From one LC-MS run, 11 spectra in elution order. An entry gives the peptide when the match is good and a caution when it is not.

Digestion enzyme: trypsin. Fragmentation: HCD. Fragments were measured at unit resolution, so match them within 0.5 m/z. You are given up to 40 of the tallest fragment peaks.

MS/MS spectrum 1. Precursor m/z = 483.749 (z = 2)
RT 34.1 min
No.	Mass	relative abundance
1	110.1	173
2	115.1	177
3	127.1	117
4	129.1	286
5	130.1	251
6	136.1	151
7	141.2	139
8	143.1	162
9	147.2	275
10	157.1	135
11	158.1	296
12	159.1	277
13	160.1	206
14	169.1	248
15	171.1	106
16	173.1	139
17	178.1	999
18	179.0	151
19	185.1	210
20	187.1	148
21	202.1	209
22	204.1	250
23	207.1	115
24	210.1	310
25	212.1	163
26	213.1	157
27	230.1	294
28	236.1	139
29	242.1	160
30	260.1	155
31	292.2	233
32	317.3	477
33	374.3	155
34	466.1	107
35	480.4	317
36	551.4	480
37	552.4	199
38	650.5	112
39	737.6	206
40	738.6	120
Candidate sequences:
1. [Carbamidomethyl]-GDSVAYGLK (0.65)
2. GD[Carbamidomethyl]SVAYGLK (0.20)
The doubt is over which residue is modified.
Measured neutral mass: 965.483 Da
Matched peaks, taking the likeliest candidate:
551.4	y5
317.3	y3
480.4	y4
230.1	b2
129.1	y1-H2O
147.2	y1
202.1	a2
737.6	y7
552.4	y5 M+1
115.1	b1
212.1	b2-H2O
260.1	y2
136.1	immonium Y
738.6	y7 M+1
650.5	y6

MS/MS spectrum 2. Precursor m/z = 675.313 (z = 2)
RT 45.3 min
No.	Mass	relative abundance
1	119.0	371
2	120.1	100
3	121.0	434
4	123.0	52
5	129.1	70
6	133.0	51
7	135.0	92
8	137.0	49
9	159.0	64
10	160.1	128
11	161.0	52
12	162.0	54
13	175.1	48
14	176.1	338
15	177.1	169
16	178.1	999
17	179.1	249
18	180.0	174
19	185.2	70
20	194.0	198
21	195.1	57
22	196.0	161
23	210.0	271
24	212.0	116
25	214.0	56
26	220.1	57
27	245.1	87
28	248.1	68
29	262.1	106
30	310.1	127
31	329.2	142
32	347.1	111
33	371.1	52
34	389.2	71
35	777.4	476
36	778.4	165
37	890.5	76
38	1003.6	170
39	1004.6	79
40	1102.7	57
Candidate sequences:
1. C[Carbamidomethyl]SVLLPC[Carbamidomethyl]EESR (0.99)
Molecular formula: C54H92N16O20S2
Bonds covered: 6 of 10
Measured neutral mass: 1348.611 Da
Residues the ladder does not order: C1-S2, P6-E9
Matched peaks:
777.4	y6
1003.6	y8
778.4	y6 M+1
329.2	b3-H2O
347.1	b3
262.1	y2
245.1	y2-NH3
1004.6	y8 M+1
890.5	y7
389.2	y6 2+
248.1	b2
1102.7	y9
220.1	a2
133.0	a1
175.1	y1

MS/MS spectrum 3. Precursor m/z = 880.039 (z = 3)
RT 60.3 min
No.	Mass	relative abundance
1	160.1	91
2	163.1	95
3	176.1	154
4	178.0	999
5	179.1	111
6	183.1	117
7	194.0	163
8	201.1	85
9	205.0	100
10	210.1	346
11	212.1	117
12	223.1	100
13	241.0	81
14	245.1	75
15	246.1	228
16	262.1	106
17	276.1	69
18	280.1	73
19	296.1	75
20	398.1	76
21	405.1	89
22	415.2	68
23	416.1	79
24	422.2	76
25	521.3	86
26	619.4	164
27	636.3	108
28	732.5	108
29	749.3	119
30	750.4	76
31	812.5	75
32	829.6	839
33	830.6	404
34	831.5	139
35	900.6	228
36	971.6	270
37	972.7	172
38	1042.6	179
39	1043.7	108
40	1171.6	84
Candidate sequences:
1. [Carbamyl]-MSC[Carbamidomethyl]VDINEC[Carbamidomethyl]DEAEAAAPLC[Carbamidomethyl]VNAR (0.85)
Molecular formula: C103H168N32O41S4
Bonds covered: 13 of 22
Measured neutral mass: 2637.095 Da
Residues the ladder does not order: M1-S2, N7-A12, C19-N21, A22-R23
Matched peaks:
829.6	y7
830.6	y7 M+1
971.6	y9
246.1	y2
900.6	y8
1042.6	y10
972.7	y9 M+1
619.4	y5
749.3	b6
732.5	y6
1043.7	y10 M+1
636.3	b5
262.1	b2
405.1	b3-NH3
521.3	b4
1171.6	y11
422.2	b3
812.5	y7-NH3
415.2	y7 2+

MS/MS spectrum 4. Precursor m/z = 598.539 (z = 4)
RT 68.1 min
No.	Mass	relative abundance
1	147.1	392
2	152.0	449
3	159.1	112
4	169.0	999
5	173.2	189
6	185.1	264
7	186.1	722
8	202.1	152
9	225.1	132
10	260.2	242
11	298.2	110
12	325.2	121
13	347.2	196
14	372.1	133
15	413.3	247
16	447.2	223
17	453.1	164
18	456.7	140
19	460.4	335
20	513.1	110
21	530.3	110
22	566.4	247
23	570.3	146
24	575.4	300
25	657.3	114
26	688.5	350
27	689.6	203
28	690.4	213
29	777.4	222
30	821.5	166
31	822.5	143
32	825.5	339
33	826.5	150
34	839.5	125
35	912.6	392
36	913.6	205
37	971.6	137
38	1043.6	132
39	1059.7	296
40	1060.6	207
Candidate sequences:
1. GQPATMSC[Carbamidomethyl]NISNAFSHIN[Deamidated]ISLK (0.98)
Molecular formula: C101H163N29O34S2
Bonds covered: 10 of 21
Measured neutral mass: 2390.127 Da
Residues the ladder does not order: G1-Q2, P3-A13
Matched peaks:
186.1	b2
912.6	y8
147.1	y1
688.5	y6
825.5	y7
460.4	y4
575.4	y5
1059.7	y9
413.3	y7 2+
260.2	y2
913.6	y8 M+1
689.6	y6 M+1
347.2	y3
826.5	y7 M+1
530.3	y9 2+

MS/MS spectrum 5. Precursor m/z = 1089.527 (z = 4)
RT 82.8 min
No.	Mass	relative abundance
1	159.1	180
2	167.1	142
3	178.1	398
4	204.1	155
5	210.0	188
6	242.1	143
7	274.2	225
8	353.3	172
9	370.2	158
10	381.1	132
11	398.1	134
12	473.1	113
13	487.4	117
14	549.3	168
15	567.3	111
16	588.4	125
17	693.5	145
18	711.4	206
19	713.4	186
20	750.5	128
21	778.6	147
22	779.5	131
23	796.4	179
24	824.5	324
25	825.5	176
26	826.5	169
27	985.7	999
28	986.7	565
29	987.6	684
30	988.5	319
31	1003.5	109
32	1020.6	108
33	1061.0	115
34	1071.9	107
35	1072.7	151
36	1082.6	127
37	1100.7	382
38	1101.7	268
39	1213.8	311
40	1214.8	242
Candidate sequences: no confident match
Measured neutral mass: 4354.079 Da

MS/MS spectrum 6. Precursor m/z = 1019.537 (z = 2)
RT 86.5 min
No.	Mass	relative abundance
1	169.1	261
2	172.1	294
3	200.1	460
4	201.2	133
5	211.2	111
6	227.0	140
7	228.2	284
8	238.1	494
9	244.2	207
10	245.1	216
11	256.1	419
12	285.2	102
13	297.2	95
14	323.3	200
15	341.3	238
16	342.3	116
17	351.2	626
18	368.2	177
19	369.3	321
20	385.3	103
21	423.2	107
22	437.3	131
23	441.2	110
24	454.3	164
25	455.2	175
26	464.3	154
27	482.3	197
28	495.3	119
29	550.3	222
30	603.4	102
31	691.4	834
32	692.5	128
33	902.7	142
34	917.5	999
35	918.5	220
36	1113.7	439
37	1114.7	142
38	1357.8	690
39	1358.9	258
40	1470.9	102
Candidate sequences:
1. [Carbamidomethyl]-AAPASILPFPVPEPVTSC[Carbamidomethyl]K (0.60)
Measured neutral mass: 2037.059 Da
Matched peaks:
917.5	y8
691.4	y6
1357.8	y12
200.1	b2
1113.7	y10
172.1	a2
1358.9	y12 M+1
550.3	b6-H2O
918.5	y8 M+1
368.2	b4
455.2	b5
1114.7	y10 M+1
437.3	b5-H2O
692.5	y6 M+1
495.3	y4
1470.9	y13
297.2	b3

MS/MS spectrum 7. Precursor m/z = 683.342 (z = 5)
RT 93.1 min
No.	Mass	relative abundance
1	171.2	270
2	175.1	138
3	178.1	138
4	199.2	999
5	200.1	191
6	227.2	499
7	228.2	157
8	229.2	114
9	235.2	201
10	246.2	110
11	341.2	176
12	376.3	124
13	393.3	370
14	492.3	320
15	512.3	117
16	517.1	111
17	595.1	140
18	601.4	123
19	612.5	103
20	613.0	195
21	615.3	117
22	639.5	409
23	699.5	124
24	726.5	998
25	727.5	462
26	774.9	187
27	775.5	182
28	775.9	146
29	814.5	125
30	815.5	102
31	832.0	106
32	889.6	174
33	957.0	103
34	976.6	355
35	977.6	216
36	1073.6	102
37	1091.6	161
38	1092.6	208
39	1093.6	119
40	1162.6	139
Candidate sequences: unknown
Measured neutral mass: 3411.674 Da

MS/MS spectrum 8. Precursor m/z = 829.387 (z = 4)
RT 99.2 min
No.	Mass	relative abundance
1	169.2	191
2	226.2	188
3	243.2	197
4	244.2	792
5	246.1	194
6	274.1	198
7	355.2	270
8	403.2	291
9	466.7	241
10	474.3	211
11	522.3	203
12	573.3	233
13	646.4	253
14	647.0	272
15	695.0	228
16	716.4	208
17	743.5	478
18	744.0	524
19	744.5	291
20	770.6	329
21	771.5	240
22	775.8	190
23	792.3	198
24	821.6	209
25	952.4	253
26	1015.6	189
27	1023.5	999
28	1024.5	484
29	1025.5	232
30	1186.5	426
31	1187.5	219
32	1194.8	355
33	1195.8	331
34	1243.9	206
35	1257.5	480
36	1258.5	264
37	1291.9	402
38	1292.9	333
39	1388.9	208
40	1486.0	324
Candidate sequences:
1. HC[Carbamidomethyl]C[Carbamidomethyl]YNGC[Carbamidomethyl]AYAC[Carbamidomethyl]LEAVPPPPVLDWLVQPK (0.90)
Molecular formula: C148H220N38O41S4
Bonds covered: 11 of 27
Measured neutral mass: 3313.519 Da
Residues the ladder does not order: H1-G6, C11-V15, P19-D22, W23-Q26, P27-K28
Matched peaks:
1023.5	b8
244.2	y2
1024.5	b8 M+1
1257.5	b10
743.5	y13 2+
1186.5	b9
1291.9	y11
1194.8	y10
1292.9	y11 M+1
1195.8	y10 M+1
770.6	y6
1486.0	y13
1258.5	b10 M+1
646.4	y11 2+
952.4	b7
695.0	y12 2+
1187.5	b9 M+1
821.6	b13-H2O 2+
1388.9	y12
792.3	b6
226.2	y2-H2O

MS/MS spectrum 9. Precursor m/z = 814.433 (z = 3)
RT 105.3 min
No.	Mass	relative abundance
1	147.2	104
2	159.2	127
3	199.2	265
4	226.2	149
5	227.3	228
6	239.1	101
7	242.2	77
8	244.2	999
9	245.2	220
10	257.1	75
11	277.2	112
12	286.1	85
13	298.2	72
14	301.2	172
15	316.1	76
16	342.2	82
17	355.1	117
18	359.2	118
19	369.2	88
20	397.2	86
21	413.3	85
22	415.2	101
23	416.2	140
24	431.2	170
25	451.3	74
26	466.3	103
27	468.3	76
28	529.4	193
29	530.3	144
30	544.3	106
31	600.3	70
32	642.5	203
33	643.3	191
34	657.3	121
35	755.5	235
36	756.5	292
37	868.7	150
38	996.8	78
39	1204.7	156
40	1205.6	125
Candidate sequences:
1. ILDEE[Carbamidomethyl]VFEGDIQQLLIIGDPK (0.30)
2. ILDE[Carbamidomethyl]EVFEGDIQQLLIIGDPK (0.30)
3. [Carbamidomethyl]-ILDEEVFEGDIQQLLIIGDPK (0.05)
The doubt is over which residue is modified.
Measured neutral mass: 2440.277 Da
Matched peaks, taking the likeliest candidate:
244.2	y2
756.5	b6
199.2	a2
755.5	y7
227.3	b2
642.5	y6
529.4	y5
1204.7	b10
868.7	y8
226.2	y2-H2O
416.2	y4
1205.6	b10 M+1
657.3	b5
359.2	y3
147.2	y1
342.2	b3
996.8	y9

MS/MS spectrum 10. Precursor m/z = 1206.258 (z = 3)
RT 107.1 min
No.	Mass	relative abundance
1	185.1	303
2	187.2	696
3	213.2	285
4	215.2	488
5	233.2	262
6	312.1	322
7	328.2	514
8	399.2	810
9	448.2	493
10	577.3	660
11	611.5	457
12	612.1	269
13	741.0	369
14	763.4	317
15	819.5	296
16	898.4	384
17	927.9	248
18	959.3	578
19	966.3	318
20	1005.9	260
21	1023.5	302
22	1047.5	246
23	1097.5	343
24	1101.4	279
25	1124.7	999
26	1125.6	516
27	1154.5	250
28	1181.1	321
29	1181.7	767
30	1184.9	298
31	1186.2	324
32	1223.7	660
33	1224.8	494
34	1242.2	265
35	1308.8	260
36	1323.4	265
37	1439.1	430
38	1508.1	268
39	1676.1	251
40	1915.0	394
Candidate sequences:
1. DVLAVIEKPTGSE[Carbamidomethyl]QPAGC[Carbamidomethyl]LENQVSAFLEEIC[Carbamidomethyl]R (0.10)
2. DVLAVIEKPTGSEQPAGC[Carbamidomethyl]LE[Carbamidomethyl]NQVSAFLEEIC[Carbamidomethyl]R (0.10)
3. DVLAVIE[Carbamidomethyl]KPTGSEQPAGC[Carbamidomethyl]LENQVSAFLEEIC[Carbamidomethyl]R (0.10)
4. DVLAVIEK[Carbamidomethyl]PTGSEQPAGC[Carbamidomethyl]LENQVSAFLEEIC[Carbamidomethyl]R (0.05)
The doubt is over which residue is modified.
Measured neutral mass: 3615.752 Da
Matched peaks, taking the likeliest candidate:
1124.7	y9
399.2	b4
187.2	a2
577.3	y4
1223.7	y10
1125.6	y9 M+1
328.2	b3
1224.8	y10 M+1
448.2	y3
215.2	b2
611.5	b6
1439.1	y25 2+
1097.5	y29 3+
966.3	y7
819.5	y6

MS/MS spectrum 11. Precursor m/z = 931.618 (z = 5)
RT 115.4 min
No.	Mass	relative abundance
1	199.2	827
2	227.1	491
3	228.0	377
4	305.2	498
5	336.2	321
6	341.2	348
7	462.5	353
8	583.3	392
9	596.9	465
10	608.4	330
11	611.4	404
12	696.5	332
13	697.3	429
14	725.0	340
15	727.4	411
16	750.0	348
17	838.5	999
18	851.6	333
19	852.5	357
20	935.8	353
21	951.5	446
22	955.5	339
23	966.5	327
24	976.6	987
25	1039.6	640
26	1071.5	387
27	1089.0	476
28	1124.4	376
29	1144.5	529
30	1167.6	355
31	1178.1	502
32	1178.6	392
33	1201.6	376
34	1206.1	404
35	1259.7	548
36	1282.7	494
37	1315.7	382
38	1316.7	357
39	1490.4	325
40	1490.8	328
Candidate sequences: not identified
Measured neutral mass: 4653.054 Da